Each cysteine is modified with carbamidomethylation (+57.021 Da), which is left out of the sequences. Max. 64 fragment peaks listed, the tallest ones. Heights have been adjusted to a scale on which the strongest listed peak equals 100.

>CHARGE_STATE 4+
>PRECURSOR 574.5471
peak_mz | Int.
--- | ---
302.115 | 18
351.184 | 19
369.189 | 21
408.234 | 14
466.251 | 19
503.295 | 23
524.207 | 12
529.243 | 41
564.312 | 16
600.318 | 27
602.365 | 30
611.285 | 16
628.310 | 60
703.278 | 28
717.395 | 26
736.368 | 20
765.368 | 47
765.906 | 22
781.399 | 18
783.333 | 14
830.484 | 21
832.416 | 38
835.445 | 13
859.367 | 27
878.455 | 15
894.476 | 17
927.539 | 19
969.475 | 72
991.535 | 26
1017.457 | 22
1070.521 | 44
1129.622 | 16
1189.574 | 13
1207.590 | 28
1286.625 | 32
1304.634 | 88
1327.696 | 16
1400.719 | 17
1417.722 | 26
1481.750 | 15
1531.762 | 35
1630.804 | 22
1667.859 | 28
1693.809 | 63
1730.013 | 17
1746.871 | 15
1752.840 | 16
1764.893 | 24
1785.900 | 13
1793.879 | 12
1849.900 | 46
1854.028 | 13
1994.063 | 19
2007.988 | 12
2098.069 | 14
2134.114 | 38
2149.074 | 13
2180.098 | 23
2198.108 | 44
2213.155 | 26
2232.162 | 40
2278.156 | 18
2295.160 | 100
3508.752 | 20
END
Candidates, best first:
1. PGM[+15.9949]LNVHLLPHTHDDVGWLK - favoured, 70%
2. P[+15.9949]GMLNVHLLPHTHDDVGWLK - outside chance, 30%
Same sequence; the site is what is uncertain.
Protein: Lysosomal alpha-mannosidase (Man2b1, O09159); Residues: 60-79; Protein's organism: Mus musculus
Fragment assignments (top candidate):
2295.16  parent
1304.63  y11
969.48  y8
1693.81  b15
628.31  b6
765.37  b7
1849.90  b17
2198.11  y19
1070.52  y9
529.24  b5
832.42  y7
2134.11  y19-CH4SO
1286.63  y11-H2O
602.37  y5
1667.86  y14
703.28  PHTHDD internal
1207.59  y10
600.32  a6
717.40  y6
1417.72  y12
991.54  b9
503.30  y4
2180.10  y19-H2O
765.91  y13++
927.54  b9-CH4SO
1994.06  y17
302.12  b3
564.31  b6-CH4SO
611.29  b6-NH3
878.46  b8
1189.57  y10-H2O
2149.07  b19
1785.90  b17-CH4SO

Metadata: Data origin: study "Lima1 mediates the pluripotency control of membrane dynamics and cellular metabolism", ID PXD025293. organism=Mus musculus. The sample: treatment: proximity-dependent biotinylation of Lima1 interactors; extract: anti-biotin antibody enrichment of biotinylated peptides. Digested with trypsin. The instrument used was timsTOF Pro. Charge deconvolution was applied to those fragments whose charge was readable.